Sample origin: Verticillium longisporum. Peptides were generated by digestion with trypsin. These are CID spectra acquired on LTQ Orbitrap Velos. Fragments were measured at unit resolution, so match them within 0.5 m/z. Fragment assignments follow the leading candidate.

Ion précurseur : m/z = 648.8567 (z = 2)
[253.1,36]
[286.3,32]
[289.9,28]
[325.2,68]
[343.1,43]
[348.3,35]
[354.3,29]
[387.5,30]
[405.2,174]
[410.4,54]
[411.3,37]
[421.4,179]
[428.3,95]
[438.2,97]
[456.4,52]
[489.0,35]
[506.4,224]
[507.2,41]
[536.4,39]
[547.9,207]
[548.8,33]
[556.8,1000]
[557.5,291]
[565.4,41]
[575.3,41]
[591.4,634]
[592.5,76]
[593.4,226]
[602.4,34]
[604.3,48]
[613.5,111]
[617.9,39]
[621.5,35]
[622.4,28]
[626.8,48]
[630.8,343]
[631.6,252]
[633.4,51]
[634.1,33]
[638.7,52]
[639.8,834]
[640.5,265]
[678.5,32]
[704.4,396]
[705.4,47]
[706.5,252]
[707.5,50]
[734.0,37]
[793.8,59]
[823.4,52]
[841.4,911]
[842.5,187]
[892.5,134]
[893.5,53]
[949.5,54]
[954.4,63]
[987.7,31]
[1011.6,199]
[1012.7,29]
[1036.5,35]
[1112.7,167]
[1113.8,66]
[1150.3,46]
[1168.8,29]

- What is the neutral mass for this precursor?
  1295.699 Da, obtained as 2 × (m/z − 1.00728).

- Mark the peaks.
    348.3 y4
  405.2 y5
  591.4 y6
  704.4 y7
  841.4 y8
  421.4 y8++
  1011.6 y10
  506.4 y10++
  1112.7 y11
  556.8 y11++
  613.5 y12++
  286.3 b3
  456.4 b5
  593.4 b6
  706.5 b7
  892.5 b8
  949.5 b9
  1036.5 b10
  823.4 y8-H2O
  325.2 b4-H2O
  575.3 b6-H2O
  428.3 a5
  565.4 a6
  678.5 a7
  639.8 precursor-H2O++
  592.5 y6 13C
  705.4 y7 13C
  707.5 b7 13C
  842.5 y8 13C
  893.5 b8 13C
  1012.7 y10 13C
  1113.8 y11 13C

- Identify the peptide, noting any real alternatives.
  * ALTGIHIWGSGGK (0.99)

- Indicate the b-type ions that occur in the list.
  b3, b5, b6, b7, b8, b9 and b10.

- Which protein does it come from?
  Peptidase M14 domain-containing protein (BN1723_004128, A0A0G4MMB8), residues 149 to 161 (other genes whose proteins hold it: 4).

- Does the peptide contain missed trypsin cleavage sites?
  No missed sites.